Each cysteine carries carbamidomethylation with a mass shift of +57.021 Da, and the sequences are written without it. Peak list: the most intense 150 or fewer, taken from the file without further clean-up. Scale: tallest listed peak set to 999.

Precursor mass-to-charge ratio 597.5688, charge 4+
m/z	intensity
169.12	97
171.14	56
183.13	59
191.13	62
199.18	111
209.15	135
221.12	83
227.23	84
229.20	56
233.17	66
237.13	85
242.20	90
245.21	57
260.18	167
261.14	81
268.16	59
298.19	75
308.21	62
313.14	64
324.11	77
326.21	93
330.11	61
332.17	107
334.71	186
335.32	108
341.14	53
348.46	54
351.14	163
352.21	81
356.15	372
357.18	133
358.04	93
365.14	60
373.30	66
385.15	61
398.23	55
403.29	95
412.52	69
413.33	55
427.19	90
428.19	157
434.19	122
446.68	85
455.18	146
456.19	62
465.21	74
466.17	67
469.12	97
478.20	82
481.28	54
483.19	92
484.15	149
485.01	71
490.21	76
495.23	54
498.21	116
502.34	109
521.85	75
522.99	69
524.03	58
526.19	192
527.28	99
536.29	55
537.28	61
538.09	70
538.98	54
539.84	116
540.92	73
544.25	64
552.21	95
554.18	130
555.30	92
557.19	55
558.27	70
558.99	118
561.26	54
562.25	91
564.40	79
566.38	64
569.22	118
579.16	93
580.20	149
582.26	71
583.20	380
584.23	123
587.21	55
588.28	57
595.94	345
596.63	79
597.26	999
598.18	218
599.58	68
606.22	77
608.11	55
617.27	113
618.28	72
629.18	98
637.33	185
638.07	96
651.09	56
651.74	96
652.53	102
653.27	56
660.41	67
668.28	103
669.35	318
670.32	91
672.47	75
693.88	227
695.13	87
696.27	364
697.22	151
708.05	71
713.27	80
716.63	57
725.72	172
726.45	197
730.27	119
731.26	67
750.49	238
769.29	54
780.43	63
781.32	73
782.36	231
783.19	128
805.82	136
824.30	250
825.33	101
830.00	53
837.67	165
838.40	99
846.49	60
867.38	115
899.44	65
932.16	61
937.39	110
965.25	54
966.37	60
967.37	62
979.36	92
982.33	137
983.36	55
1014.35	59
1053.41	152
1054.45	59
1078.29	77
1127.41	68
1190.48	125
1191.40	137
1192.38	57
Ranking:
  FAHVAGLQLIM[+15.9949]HADHLDEIIK: 98%
Calculated mass: 2386.2467 Da
Error: -0.3 ppm
Explained intensity: 28%
Precursor neutral mass: 2386.246 Da
Residues the ladder does not order: F1-H3, E18-I19, I20-K21
Fragment assignments: 260.18 y2, 356.15 b3, 434.19 y7^2, 455.18 b4, 456.19 b4 13C, 502.34 y4, 526.19 b5, 583.20 b6, 584.23 b6 13C, 617.27 y5, 668.28 a7 or b12^2, 669.35 y11^2, 696.27 b7, 697.22 b7 13C, 713.27 y6-NH3, 725.72 y12^2, 730.27 y6, 731.26 y6 13C, 782.36 y13^2, 824.30 b8, 825.33 b8 13C, 846.49 y14^2, 867.38 y7, 937.39 b9, 982.33 y8, 983.36 y8 13C, 1053.41 y9, 1054.45 y9 13C, 1190.48 y10

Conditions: Material from Plasmodium berghei anka was analysed. Low-resolution MS/MS; allow 0.5 m/z on fragment masses.